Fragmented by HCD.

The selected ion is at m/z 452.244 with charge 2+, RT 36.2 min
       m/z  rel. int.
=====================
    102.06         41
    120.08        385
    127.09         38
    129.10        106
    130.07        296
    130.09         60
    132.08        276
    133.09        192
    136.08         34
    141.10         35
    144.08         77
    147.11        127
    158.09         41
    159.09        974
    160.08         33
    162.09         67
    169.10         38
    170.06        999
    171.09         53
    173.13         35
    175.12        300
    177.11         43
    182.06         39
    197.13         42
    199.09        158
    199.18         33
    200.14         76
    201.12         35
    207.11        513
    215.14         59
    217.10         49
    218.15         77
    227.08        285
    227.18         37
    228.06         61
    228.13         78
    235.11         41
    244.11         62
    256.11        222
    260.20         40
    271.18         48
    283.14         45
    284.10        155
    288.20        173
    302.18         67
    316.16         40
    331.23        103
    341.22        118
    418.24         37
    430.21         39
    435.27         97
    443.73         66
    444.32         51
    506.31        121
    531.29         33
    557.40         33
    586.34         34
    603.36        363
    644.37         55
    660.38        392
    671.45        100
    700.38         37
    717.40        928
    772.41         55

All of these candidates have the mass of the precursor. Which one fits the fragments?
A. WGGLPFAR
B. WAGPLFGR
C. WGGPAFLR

Option: C; peptide: WGGPAFLR. b and y ions matched to peaks: 6 for A, 2 for B and 9 for C.

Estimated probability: 99%
Peak assignments:
ion	m/z
Imm-W	159.09
y7	717.40
y6	660.38
Imm-F	120.08
y5	603.36
y1	175.12
y2	288.20
y4	506.31
y3	435.27
y5++	302.18
p-NH3++	443.73
b2	244.11
y2-NH3	271.18
internal-GGPA	283.14
y1-NH3	158.09
internal-PAF	316.16
internal-PA	169.10
y7-NH3	700.38
y3-NH3	418.24
internal-PA-CO	141.10
y5-NH3	586.34